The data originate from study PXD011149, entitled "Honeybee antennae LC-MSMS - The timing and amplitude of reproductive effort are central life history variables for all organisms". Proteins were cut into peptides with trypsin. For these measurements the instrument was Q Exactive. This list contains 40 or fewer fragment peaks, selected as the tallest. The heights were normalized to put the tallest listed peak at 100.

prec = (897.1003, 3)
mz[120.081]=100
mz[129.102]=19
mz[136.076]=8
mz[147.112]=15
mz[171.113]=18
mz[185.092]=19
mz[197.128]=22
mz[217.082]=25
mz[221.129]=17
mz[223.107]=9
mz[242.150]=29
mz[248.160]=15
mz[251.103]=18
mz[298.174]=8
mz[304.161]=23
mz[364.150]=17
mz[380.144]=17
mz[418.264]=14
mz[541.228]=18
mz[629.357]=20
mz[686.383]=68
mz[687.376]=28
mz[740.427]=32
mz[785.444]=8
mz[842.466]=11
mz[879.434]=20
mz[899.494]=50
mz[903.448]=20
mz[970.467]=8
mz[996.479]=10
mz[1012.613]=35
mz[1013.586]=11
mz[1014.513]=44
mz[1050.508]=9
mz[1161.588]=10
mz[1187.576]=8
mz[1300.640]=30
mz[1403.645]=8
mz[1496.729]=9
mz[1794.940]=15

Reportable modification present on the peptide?
Yes, as follows: deamidation on N16.

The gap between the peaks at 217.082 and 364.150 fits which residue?
With a residue mass of 147.068, phenylalanine (F) matches the gap of 147.068.

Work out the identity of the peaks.
147.112 -> y1+, 248.160 -> y2+, 418.264 -> y4+, 629.357 -> y6+, 686.383 -> y7+, 785.444 -> y8+, 842.466 -> y9+, 899.494 -> y10+, 1014.513 -> y11+, 1161.588 -> y12+, 217.082 -> b2+, 364.150 -> b3+, 970.467 -> b8+, 129.102 -> y1-H2O+, 171.113 -> int GL, 120.081 -> immonium F

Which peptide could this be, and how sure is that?
TDFTTTFRPTAGMTFN[Deamidated]GGVGPNGLTK, probability 99%

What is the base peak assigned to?
m/z 120.081 is assigned as immonium F, that is, the immonium ion of phenylalanine.

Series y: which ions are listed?
y1, y2, y4, y6, y7, y8, y9, y10, y11 and y12.

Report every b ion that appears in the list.
b2, b3 and b8.